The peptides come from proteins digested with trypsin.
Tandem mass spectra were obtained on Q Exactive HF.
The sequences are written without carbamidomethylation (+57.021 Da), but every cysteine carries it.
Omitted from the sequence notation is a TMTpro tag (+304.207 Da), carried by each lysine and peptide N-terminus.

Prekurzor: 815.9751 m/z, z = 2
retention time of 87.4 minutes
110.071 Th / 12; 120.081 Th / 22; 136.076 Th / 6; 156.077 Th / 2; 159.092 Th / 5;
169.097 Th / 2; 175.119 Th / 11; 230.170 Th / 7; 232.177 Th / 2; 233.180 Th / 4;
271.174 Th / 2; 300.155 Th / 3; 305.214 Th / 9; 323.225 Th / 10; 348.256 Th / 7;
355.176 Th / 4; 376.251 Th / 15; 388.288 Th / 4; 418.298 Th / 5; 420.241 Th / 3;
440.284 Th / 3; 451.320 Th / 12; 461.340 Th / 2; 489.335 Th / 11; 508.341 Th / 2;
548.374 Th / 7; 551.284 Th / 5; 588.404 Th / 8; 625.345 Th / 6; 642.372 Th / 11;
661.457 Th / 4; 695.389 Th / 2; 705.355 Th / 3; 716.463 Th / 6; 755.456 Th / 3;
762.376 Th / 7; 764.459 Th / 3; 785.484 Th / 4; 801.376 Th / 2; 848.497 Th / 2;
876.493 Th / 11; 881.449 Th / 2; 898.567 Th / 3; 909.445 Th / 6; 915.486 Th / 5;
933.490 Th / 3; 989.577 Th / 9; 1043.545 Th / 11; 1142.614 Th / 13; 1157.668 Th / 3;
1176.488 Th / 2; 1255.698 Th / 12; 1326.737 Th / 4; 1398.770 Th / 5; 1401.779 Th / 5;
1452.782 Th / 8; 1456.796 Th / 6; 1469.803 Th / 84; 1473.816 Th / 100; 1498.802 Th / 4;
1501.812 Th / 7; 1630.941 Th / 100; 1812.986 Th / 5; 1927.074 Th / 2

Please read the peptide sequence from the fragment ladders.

Precursor m/z 815.9751 at 2+ works out to 1629.936 Da neutral mass.

Start at 19.018 (water plus a proton) and follow the y series from the C-terminus:
y1 175.119: +156.101 = R
y? 642.372: +467.253 = an open gap
y? 755.456: +113.084 = L/I
y? 915.486: +160.030 = C(+57.02)
y? 1043.545: +128.059 = Q
y? 1142.614: +99.069 = V
y? 1255.698: +113.084 = L/I
Between the last y ion and the whole peptide (MH+): 375.24 = A with the terminal +304.21

b series, N-terminal end first, starting from the mass of a proton (1.007):
b1 376.251: +375.244 = A with the terminal +304.21
b2 489.335: +113.084 = L/I
b3 588.404: +99.069 = V
b4 716.463: +128.059 = Q
b5 876.493: +160.030 = C(+57.02)
b6 989.577: +113.084 = L/I
b8 1157.668: +168.091 = possibly A + P (order not shown)
From the final b ion to the whole peptide (MH+ minus water): 455.26 = an open gap

Given the precursor mass, the b ion at 1157.668 and the y ion at 175.119 break bonds that are 299.16 apart: possibly L/I + W (order not shown)

Sequence with mass gaps: ALVQCL[168.091 Da][299.16 Da]R. L is written for L/I.

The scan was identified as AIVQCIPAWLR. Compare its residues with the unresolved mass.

168.091 = PA (calculated 168.090)
299.16 = WL (calculated 299.163)
Its calculated mass is 1629.935 Da, and the precursor gives 1629.936.

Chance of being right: 99%
Assigned peaks:
  1630.941 p
  376.251 b1
  1142.614 y9
  1255.698 y10
  876.493 b5
  642.372 y5
  489.335 b2
  175.119 y1
  1043.545 y8
  305.214 cleaved tag
  989.577 b6
  588.404 b3
  348.256 a1
  625.345 y5-NH3
  716.463 b4
  159.092 immonium W
  915.486 y7
  355.176 int(PAW)
  755.456 y6
  1157.668 b8
  461.340 a2
  848.497 a5
  271.174 y2-NH3